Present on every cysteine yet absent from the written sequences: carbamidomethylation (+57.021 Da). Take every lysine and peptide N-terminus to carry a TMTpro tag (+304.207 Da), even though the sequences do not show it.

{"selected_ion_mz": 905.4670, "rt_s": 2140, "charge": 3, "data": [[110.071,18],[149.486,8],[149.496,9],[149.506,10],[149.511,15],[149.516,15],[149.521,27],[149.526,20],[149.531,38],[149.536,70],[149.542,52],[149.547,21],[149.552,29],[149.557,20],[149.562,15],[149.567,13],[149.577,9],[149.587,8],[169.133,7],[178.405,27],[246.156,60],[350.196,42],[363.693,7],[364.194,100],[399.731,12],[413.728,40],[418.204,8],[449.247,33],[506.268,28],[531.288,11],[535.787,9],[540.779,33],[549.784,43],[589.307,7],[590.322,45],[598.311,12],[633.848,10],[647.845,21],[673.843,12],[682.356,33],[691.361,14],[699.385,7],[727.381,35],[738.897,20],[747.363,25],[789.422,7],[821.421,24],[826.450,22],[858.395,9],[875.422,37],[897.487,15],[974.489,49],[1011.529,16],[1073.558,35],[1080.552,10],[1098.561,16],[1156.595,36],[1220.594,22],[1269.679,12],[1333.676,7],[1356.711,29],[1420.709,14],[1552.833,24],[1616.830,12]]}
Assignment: NGNHVANSPVSIM(ox)VVQSEIGDAR
Conf.: confident, 99%
Precursor error: +0.5 ppm | Matched intensity: 66% | Cleavages seen: 17 of 22 | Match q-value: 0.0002 | Protein match: Filamin-B (FLNB, O75369) | Location: 1981-2003
Labelled peaks:
| m/z | ion |
|---|---|
| 110.071 | Imm-H |
| 246.156 | y2 |
| 364.194 | b4^2+ |
| 413.728 | b5^2+ |
| 418.204 | y4 |
| 449.247 | b6^2+ |
| 506.268 | b7^2+ |
| 531.288 | y5 |
| 540.779 | b8-H2O^2+ |
| 549.784 | b8^2+ |
| 589.307 | b9-H2O^2+ |
| 590.322 | b3 |
| 598.311 | b9^2+ |
| 647.845 | b10^2+ |
| 682.356 | b11-H2O^2+ |
| 691.361 | b11^2+ |
| 699.385 | a4 |
| 727.381 | b4 |
| 738.897 | b12-H2O^2+ |
| 747.363 | y7 |
| 821.421 | b13^2+ |
| 826.450 | b5 |
| 858.395 | y8-NH3 |
| 875.422 | y8 |
| 897.487 | b6 |
| 974.489 | y9 |
| 1011.529 | b7 |
| 1073.558 | y10 |
| 1080.552 | b8-H2O |
| 1098.561 | b8 |
| 1156.595 | y11-CH4SO |
| 1220.594 | y11 |
| 1269.679 | y12-CH4SO |
| 1333.676 | y12 |
| 1356.711 | y13-CH4SO |
| 1420.709 | y13 |
| 1552.833 | y15-CH4SO |
| 1616.830 | y15 |

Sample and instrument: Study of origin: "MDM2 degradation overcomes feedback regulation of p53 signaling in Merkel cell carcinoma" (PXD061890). Source species: Homo sapiens. The protease used was trypsin. How were the spectra acquired? On Orbitrap Fusion Lumos, using HCD.